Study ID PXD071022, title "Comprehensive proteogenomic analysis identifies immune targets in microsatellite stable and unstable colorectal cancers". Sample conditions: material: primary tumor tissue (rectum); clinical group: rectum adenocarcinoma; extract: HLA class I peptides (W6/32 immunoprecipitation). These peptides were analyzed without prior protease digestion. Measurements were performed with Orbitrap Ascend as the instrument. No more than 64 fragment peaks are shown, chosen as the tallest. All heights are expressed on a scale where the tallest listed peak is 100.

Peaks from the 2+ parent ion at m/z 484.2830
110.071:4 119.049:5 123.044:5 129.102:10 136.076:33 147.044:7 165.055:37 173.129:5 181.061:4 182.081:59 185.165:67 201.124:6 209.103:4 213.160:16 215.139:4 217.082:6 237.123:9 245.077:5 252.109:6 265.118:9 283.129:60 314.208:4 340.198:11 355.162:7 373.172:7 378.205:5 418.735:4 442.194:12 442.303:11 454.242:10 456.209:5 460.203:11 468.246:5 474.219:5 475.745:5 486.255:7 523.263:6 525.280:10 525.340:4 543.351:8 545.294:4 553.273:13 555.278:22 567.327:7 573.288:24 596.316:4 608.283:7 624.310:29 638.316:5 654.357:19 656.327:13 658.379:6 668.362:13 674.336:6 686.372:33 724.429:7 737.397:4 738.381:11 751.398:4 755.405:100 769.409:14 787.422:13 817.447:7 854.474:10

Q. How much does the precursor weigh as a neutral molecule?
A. (m/z − 1.00728) × 2 = 966.551 Da.

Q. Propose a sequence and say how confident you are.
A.
* LVTSINHAL [very high]

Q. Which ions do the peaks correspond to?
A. 110.07 [immonium H], 185.17 [a2], 213.16 [b2], 314.21 [b3], 340.20 [y3], 378.21 [y7^2], 418.74 [b8^2], 454.24 [y4], 567.33 [y5], 654.36 [y6], 737.40 [y7-H2O], 738.38 [y7-NH3], 755.41 [y7], 854.47 [y8]

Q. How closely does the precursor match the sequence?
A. Calculation gives m/z 484.2822, hence an error of +1.7 ppm.